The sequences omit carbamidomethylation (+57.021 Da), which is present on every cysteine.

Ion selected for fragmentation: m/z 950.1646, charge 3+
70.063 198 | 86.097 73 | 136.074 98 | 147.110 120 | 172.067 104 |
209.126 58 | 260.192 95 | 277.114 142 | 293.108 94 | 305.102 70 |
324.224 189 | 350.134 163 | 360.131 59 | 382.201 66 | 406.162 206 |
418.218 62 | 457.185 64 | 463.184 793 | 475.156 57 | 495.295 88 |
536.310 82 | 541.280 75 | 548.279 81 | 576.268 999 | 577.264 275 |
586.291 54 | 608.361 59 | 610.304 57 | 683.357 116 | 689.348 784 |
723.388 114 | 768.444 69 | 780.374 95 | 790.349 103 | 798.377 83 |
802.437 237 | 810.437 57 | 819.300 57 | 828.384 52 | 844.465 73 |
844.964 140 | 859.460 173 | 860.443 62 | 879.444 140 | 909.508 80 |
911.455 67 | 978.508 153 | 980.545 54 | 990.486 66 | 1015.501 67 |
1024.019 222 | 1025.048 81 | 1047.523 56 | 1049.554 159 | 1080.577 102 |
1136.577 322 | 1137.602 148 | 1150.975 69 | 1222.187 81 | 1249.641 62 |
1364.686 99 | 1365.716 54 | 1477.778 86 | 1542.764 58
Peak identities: y1 147.110, y2 260.192, y4 536.310, y6 780.374, y7 879.444, y8 978.508, y9 1049.554, y10 1136.577, y12 1364.686, y13 1477.778, y15^2 844.465, y19^2 1024.019, y20^2 1080.577, b2 277.114, b3 406.162, b4 463.184, b5 576.268, b6 689.348, b7 802.437, b8 859.460, b9 990.486, b10 1047.523, y19-NH3^2 1015.501, int YEG 350.134, int GMGN 360.131, imm P 70.063, imm L/I 86.097, imm Y 136.074, y15^2 13C 844.964
Best match: [Acetyl]-AYEGILLGMGNPLLDISAVVDEEFLK
Assignment confidence: confident, 99%
Modified residues: acetylation on the N-terminus
Monoisotopic mass: 2847.4616 Da
Explained intensity: 67%
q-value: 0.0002
Protein match: Adenosine kinase (L484_013051, W9SI26)
Residues: 2-27
Order taken from the database: A1-Y2, P12-L13, D15-I16, D21-E22, E23-F24

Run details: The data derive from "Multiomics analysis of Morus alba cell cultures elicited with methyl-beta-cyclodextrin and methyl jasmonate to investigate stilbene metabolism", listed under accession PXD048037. organism=Morus alba. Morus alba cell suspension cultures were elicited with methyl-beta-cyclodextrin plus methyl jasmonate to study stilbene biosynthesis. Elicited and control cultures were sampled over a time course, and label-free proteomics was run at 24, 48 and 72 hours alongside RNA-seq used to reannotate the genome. Conditions of this sample: material: suspension culture cells; extract: total protein, phenol extraction, tryptic digest; time: 72 h. Protease used: trypsin. Instrument: 6550 iFunnel Q-TOF LC/MS; fragmentation: CID.